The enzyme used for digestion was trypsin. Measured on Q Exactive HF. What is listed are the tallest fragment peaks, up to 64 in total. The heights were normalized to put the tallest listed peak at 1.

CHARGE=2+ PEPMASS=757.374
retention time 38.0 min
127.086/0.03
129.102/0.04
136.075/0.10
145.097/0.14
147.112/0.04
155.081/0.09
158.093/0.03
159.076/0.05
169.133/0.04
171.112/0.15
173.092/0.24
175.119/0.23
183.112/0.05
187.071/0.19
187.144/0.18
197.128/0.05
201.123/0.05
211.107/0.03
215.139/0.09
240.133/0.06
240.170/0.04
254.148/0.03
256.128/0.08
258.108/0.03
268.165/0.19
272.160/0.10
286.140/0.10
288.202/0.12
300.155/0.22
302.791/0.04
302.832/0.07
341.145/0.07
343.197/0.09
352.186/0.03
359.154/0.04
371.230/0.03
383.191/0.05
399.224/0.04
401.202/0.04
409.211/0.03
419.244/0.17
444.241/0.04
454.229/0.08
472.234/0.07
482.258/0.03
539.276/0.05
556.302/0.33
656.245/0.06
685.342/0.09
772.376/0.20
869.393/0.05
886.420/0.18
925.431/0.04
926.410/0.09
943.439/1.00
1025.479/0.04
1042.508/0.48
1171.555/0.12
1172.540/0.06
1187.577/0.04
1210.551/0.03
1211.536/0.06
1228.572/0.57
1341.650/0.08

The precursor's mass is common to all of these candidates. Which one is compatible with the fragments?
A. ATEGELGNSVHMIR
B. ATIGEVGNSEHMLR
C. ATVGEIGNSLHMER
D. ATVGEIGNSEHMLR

ATIGEVGNSEHMLR, option B.

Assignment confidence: 99%
Ion assignments: 145.097 a2, 155.081 b2-H2O, 158.093 y1-NH3, 159.076 int(GE-CO), 171.112 int(IG), 173.092 b2, 175.119 y1, 187.071 int(GE), 187.144 int(TI-CO), 197.128 int(TI-H2O), 215.139 int(TI), 254.148 int(TIG-H2O), 268.165 b3-H2O, 272.160 int(TIG), 286.140 int(GEV), 288.202 y2, 300.155 int(IGE), 343.197 b4, 399.224 int(IGEV), 401.202 int(TIGE), 419.244 y3, 444.241 a5, 454.229 b5-H2O, 472.234 b5, 539.276 y4-NH3, 556.302 y4, 685.342 y5, 772.376 y6, 869.393 y7-NH3, 886.420 y7, 925.431 y8-H2O, 926.410 y8-NH3, 943.439 y8, 1025.479 y9-NH3, 1042.508 y9, 1171.555 y10, 1210.551 y11-H2O, 1211.536 y11-NH3, 1228.572 y11, 1341.650 y12